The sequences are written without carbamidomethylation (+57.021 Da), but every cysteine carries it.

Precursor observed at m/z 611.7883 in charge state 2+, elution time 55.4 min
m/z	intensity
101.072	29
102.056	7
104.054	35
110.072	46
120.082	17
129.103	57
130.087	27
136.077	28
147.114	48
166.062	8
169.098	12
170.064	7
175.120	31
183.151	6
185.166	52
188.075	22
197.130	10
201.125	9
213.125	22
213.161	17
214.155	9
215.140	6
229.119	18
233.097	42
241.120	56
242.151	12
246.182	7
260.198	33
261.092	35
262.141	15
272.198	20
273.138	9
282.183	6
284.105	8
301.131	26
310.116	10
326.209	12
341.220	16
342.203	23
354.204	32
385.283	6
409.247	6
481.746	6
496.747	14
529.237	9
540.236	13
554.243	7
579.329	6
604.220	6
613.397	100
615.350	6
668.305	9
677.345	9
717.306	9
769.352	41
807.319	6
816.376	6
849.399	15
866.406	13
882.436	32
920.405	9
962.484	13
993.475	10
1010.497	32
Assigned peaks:
Imm-E 102.06
Imm-M 104.05
Imm-H 110.07
y1-H2O+ 129.10
y1-NH3+ 130.09
Imm-Y 136.08
y1+ 147.11
a2+ 233.10
y2+ 246.18
b2+ 261.09
internal GDH 310.12
y3+ 409.25
y8++ 481.75
y5+ 677.35
y7+ 849.40
y8+ 962.48
Leading candidate: MELGDHMYVK (prob. 0.99)
Modified residues: none
Calculated monoisotopic mass: 1221.5522 Da
Bond coverage: 6 of 9
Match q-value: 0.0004
Protein match: Oxysterol-binding protein-like protein OBPa (OBPA, Q9UW25)
Position in protein: 228-237
Species: Candida albicans
Probably mixed in: VIQLTQSYDR, charge 2, m/z 611.83; its peaks: y1+ 175.12, b2+ 213.16, b3+ 341.22, y5+ 668.31, y6+ 769.35, y7+ 882.44, y8+ 1010.50

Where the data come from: Taxon: Candida albicans. Sample details: material: isolated mitochondria; extract: FASP trypsin digest. Cleavage enzyme: trypsin. Measured on LTQ Orbitrap Elite (HCD).